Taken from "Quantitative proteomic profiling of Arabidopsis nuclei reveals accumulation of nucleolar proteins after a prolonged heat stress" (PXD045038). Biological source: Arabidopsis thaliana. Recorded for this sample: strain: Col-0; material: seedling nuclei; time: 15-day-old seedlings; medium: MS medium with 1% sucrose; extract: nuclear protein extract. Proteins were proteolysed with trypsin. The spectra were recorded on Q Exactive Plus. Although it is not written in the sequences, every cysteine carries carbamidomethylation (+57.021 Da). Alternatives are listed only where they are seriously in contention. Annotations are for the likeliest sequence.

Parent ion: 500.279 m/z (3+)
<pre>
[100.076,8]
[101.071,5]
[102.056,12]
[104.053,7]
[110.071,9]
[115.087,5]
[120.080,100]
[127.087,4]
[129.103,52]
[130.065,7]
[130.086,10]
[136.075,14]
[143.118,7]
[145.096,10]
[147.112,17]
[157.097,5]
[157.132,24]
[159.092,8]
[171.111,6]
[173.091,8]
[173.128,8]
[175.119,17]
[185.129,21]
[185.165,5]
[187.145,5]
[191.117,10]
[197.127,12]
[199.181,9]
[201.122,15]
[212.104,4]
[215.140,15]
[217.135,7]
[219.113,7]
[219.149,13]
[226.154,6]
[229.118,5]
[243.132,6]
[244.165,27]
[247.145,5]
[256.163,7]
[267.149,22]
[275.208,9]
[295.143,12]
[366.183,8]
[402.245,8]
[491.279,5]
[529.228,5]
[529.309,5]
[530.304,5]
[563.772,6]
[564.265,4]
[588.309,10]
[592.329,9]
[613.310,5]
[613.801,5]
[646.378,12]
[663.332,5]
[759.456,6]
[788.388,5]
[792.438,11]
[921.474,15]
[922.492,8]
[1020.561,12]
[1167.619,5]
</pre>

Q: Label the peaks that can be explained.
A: 147.112: y1, 275.208: y2, 491.279: y4, 592.329: y5, 792.438: y7, 921.474: y8, 1020.561: y9, 1167.619: y10, 185.129: b2, 129.103: y1-H2O, 130.086: y1-NH3, 157.132: a2, 102.056: Imm-E, 120.080: Imm-F

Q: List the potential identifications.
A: IAFFVESLTSEKK
ID confidence: confident, 99%

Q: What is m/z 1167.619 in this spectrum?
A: The signal at m/z 1167.619 corresponds to y10, namely the last 10 residues (FVESLTSEKK), charge 1+.

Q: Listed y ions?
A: y1, y2, y4, y5, y7, y8, y9 and y10.

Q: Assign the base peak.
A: The peak at m/z 120.080 comes from Imm-F, that is, the immonium ion of phenylalanine.

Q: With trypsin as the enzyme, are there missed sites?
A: The missed-cleavage count is 1, with no cut after K12.